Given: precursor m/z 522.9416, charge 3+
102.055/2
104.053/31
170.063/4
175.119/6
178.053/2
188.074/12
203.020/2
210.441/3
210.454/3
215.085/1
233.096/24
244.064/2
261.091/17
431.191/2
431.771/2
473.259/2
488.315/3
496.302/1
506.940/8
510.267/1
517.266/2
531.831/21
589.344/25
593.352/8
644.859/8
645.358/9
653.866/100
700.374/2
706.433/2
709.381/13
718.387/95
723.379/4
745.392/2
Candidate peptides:
- MEEDSIRLPAHLR, 0.99
Mass error: +2.9 ppm | Share of listed intensity explained: 88% | Protein match: Transcription factor ETV6 (ETV6, P41212) | Protein positions: 43-55 | Organism: Homo sapiens
Peak annotations: 175.119 = y_1 | 496.302 = y_4 | 593.352 = y_5 | 706.433 = y_6 | 431.771 = y_7^2+ | 488.315 = y_8^2+ | 531.831 = y_9^2+ | 589.344 = y_10^2+ | 653.866 = y_11^2+ | 718.387 = y_12^2+ | 261.091 = b_2 | 431.191 = b_7^2+ | 644.859 = y_11-H2O^2+ | 645.358 = y_11-NH3^2+ | 709.381 = y_12-H2O^2+ | 233.096 = a_2 | 517.266 = precursor-NH3^3+ | 102.055 = immonium E | 104.053 = immonium M

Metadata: Sample organism: Homo sapiens. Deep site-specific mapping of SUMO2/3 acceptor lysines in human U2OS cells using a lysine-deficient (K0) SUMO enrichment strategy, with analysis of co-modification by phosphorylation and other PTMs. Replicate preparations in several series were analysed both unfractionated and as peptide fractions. Recorded for this sample: strain: U2OS; material: cells; method: Q Exactive HF. Digestion of the proteins employed trypsin. Fragment ions were generated by HCD.